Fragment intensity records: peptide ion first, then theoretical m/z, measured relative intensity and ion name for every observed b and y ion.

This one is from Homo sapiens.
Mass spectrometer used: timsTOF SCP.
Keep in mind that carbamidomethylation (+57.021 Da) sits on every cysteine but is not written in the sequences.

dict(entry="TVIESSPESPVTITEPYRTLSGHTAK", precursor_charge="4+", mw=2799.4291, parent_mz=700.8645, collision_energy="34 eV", moz=np.array([319.198, 600.310, 615.833, 617.314, 680.354, 714.367, 730.878, 787.420, 837.944, 843.409, 887.478, 936.005, 979.521, 1027.494, 1136.084]), intensity=np.array([999, 234, 771, 531, 594, 424, 885, 525, 873, 329, 651, 822, 57, 329, 506]), annotation=["y(3)", "y(6)", "y(11)^2+", "b(6)", "y(12)^2+", "b(7)", "y(13)^2+", "y(14)^2+", "y(15)^2+", "b(8)", "y(16)^2+", "y(17)^2+", "y(18)^2+", "b(10)", "y(21)^2+"])

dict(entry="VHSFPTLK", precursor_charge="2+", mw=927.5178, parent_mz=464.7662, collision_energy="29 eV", moz=np.array([237.135, 260.197, 324.167, 361.245, 458.297, 471.235, 605.366, 669.336, 692.398, 782.420, 829.457]), intensity=np.array([597, 589, 777, 347, 937, 999, 613, 441, 816, 226, 289]), annotation=["b(2)", "y(2)", "b(3)", "y(3)", "y(4)", "b(4)", "y(5)", "b(6)", "y(6)", "b(7)", "y(7)"])

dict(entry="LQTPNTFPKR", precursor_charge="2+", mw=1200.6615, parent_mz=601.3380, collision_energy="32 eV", moz=np.array([242.150, 343.198, 400.267, 547.335, 648.383, 655.341, 762.426, 859.478, 960.526, 1088.585]), intensity=np.array([259, 370, 394, 308, 135, 225, 283, 999, 197, 270]), annotation=["b(2)", "b(3)", "y(3)", "y(4)", "y(5)", "b(6)", "y(6)", "y(7)", "y(8)", "y(9)"])

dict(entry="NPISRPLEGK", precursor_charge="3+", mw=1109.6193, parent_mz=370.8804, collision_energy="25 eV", moz=np.array([272.160, 284.664, 333.177, 350.211, 393.727, 446.261, 450.269, 498.795, 543.314, 699.415, 786.447, 899.531]), intensity=np.array([414, 50, 403, 718, 999, 381, 624, 601, 243, 541, 199, 475]), annotation=["y(5)^2+", "b(5)^2+", "y(3)", "y(6)^2+", "y(7)^2+", "y(4)", "y(8)^2+", "y(9)^2+", "y(5)", "y(6)", "y(7)", "y(8)"])

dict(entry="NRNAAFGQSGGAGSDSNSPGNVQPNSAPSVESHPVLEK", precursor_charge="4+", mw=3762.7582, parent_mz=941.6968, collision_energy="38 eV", moz=np.array([366.183, 430.212, 456.231, 473.728, 502.239, 519.285, 527.268, 530.750, 566.268, 585.361, 594.779, 611.327, 646.846, 674.337, 695.808, 731.358, 795.910, 839.862, 859.417, 859.939, 909.473, 946.449, 995.005, 1003.470, 1023.455, 1037.563, 1043.532, 1060.492, 1087.048, 1131.529, 1188.550, 1317.125, 1364.109]), intensity=np.array([967, 629, 532, 915, 661, 999, 448, 889, 182, 331, 772, 642, 454, 357, 376, 668, 597, 363, 668, 668, 629, 324, 629, 266, 130, 279, 714, 240, 305, 415, 58, 389, 551]), annotation=["b(7)^2+", "b(8)^2+", "b(4)", "b(9)^2+", "b(10)^2+", "y(9)^2+", "b(5)", "b(11)^2+", "b(12)^2+", "y(5)", "b(13)^2+", "y(11)^2+", "y(12)^2+", "b(6)", "b(15)^2+", "b(7)", "y(15)^2+", "b(18)^2+", "b(8)", "y(16)^2+", "y(17)^2+", "b(9)", "y(19)^2+", "b(10)", "b(22)^2+", "y(9)", "y(20)^2+", "b(11)", "y(21)^2+", "b(12)", "b(13)", "y(26)^2+", "b(29)^2+"])

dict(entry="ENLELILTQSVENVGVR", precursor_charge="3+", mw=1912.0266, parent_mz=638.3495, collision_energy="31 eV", moz=np.array([331.209, 599.304, 673.363, 712.388, 825.472, 859.463, 1088.569]), intensity=np.array([444, 585, 999, 363, 252, 858, 272]), annotation=["y(3)", "b(5)", "y(6)", "b(6)", "b(7)", "y(8)", "y(10)"])

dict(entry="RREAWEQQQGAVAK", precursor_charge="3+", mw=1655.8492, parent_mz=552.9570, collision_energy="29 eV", moz=np.array([218.150, 414.709, 445.277, 478.738, 606.797, 635.308, 670.826, 720.361, 755.879]), intensity=np.array([793, 563, 824, 793, 246, 777, 936, 999, 706]), annotation=["y(2)", "b(6)^2+", "y(5)", "b(7)^2+", "b(9)^2+", "b(10)^2+", "b(11)^2+", "b(12)^2+", "b(13)^2+"])

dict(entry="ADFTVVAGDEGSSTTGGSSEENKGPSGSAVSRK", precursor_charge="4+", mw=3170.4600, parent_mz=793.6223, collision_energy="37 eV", moz=np.array([390.246, 435.187, 489.314, 534.256, 633.324, 704.361, 838.914, 888.490, 917.948, 968.472, 1011.988, 1149.506, 1206.049]), intensity=np.array([980, 82, 752, 578, 660, 687, 101, 431, 999, 578, 192, 806, 82]), annotation=["y(3)", "b(4)", "y(4)", "b(5)", "b(6)", "b(7)", "y(17)^2+", "y(9)", "y(19)^2+", "y(20)^2+", "y(21)^2+", "b(12)", "y(25)^2+"])

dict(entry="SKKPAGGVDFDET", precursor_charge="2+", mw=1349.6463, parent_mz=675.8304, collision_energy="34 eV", moz=np.array([216.134, 249.108, 344.229, 364.135, 511.203, 512.319, 569.341, 626.230, 626.362, 725.430, 782.320, 840.457, 987.526, 1007.432, 1102.553, 1135.527, 1231.595]), intensity=np.array([999, 881, 618, 818, 917, 999, 645, 899, 381, 372, 699, 554, 590, 763, 554, 818, 500]), annotation=["b(2)", "y(2)", "b(3)", "y(3)", "y(4)", "b(5)", "b(6)", "y(5)", "b(7)", "b(8)", "y(7)", "b(9)", "b(10)", "y(10)", "b(11)", "y(11)", "b(12)"])

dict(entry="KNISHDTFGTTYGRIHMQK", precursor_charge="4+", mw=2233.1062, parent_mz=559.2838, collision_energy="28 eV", moz=np.array([275.171, 290.664, 348.177, 356.229, 398.701, 406.212, 472.235, 516.774, 567.298, 580.320, 601.794, 617.822, 646.332, 695.347, 719.867, 770.390, 827.904, 896.433, 939.949, 1000.485]), intensity=np.array([108, 765, 999, 382, 531, 459, 770, 315, 490, 239, 432, 468, 450, 495, 544, 437, 391, 437, 472, 306]), annotation=["y(2)", "b(5)^2+", "b(6)^2+", "b(3)", "b(7)^2+", "y(3)", "b(8)^2+", "y(8)^2+", "y(9)^2+", "b(5)", "b(11)^2+", "y(10)^2+", "y(11)^2+", "b(6)", "y(12)^2+", "y(13)^2+", "y(14)^2+", "y(15)^2+", "y(16)^2+", "b(9)"])

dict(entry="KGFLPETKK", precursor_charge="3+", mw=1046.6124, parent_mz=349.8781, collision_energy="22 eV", moz=np.array([275.208, 333.192, 376.255, 446.276, 505.298, 543.329, 602.351]), intensity=np.array([369, 554, 414, 853, 484, 337, 999]), annotation=["y(2)", "b(3)", "y(3)", "b(4)", "y(4)", "b(5)", "y(5)"])